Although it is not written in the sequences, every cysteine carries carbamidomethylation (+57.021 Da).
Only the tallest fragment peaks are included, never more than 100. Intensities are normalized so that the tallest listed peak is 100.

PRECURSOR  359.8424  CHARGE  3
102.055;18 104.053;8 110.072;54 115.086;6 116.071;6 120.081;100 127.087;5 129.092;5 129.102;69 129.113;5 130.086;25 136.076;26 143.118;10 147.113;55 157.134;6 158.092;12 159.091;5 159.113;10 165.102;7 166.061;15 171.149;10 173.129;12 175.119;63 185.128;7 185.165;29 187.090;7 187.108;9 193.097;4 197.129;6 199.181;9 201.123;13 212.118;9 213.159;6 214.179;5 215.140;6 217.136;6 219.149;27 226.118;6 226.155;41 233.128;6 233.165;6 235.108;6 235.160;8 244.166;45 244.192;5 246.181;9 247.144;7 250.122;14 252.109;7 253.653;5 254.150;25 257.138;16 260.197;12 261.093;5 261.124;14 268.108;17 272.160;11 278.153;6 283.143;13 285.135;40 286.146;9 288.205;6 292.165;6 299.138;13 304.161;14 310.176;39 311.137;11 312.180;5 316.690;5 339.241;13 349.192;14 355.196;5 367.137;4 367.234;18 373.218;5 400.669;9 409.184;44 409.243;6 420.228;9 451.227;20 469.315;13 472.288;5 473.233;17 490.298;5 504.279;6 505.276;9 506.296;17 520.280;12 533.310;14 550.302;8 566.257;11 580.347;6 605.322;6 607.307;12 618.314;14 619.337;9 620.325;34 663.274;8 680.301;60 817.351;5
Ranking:
1) LFHNDFER, firm, 99%
Mods: none; Chemical formula: C49H68N14O14; Calculated monoisotopic mass: 1076.5039 Da; Matched intensity: 29%; From protein: Uncharacterized protein (DPMN_109177, A0A9D4QLQ9); Protein positions: 397-404; Neutral mass: 1076.505 Da; Order taken from the database: L1-F2
Labelled peaks:
E immonium 102.055
H immonium 110.072
F immonium 120.081
R immonium 129.113
y(1)-17 158.092
y(1) 175.119
y(3)^2 226.118
a(2) 233.165
y(2) 304.161
int(HND) 367.137
y(6)-17^2 400.669
y(6)^2 409.184
y(3) 451.227
y(4) 566.257
y(5)-17 663.274
y(5) 680.301
y(6) 817.351

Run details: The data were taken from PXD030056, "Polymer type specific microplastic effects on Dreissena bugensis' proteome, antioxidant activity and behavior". Species of origin: Dreissena rostriformis bugensis. The sample: material: digestive gland. Enzymatic digestion was performed using trypsin. Mass spectrometer: Q Exactive HF-X.